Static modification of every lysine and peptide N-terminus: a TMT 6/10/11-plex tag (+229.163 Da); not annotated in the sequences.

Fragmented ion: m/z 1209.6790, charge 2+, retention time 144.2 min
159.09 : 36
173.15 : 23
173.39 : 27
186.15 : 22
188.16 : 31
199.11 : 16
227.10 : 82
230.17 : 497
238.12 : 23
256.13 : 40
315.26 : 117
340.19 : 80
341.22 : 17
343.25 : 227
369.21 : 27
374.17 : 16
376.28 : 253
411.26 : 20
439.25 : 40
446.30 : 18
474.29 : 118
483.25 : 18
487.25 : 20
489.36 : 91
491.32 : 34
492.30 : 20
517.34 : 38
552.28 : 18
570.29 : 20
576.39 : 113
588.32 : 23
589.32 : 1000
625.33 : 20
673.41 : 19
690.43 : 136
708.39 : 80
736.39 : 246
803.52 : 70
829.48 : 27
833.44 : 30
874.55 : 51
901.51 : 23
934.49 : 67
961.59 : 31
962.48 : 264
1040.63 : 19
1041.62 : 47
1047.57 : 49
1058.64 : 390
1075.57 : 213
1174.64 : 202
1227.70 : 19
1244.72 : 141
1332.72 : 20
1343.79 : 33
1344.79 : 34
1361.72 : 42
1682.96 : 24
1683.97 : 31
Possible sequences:
#1 LMDFPEIVWPSALNSLK	99%
Molecular formula: C108[13C]8H182N22[15N]2O29S | Monoisotopic mass: 2417.3434 Da | Precursor mass error: +0.0 ppm | Cleavages seen: 16 of 16 | Residues the ladder does not order: none
Fragment matches: y(1) (376.28), y(2) (489.36), y(3) (576.39), y(4) (690.43), y(5) (803.52), y(6) (874.55), y(7) (961.59), y(8) (1058.64), y(9) (1244.72), y(10) (1343.79), y(13) (1682.96), b(1) (343.25), b(2) (474.29), b(3) (589.32), b(4) (736.39), b(5) (833.44), b(6) (962.48), b(7) (1075.57), b(8) (1174.64), y(4)-NH3 (673.41), y(8)-H2O (1040.63), y(8)-NH3 (1041.62), y(9)-NH3 (1227.70), a(1) (315.26), a(2) (446.30), a(4) (708.39), a(6) (934.49), a(7) (1047.57), internal PE-CO (199.11), internal PE (227.10), internal PSA-H2O (238.12), internal PSA (256.13), internal PEI (340.19), internal PSAL (369.21), internal FPE (374.17), internal PEIV (439.25), internal PSALN (483.25), internal FPEI (487.25), internal PSALNS (570.29), internal PEIVW (625.33), imm W (159.09), tag ion (230.17), y(10) M+1 (1344.79), y(13) M+1 (1683.97)

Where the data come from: The material is from Drosophila melanogaster. Recorded for this sample: run type: fraction series; strain: w1118; material: thorax (skeletal muscle), male; mixed conditions: age 1 week and 8 weeks; fraction: 13. Protease used: trypsin. Run on Orbitrap Fusion, fragmented with HCD.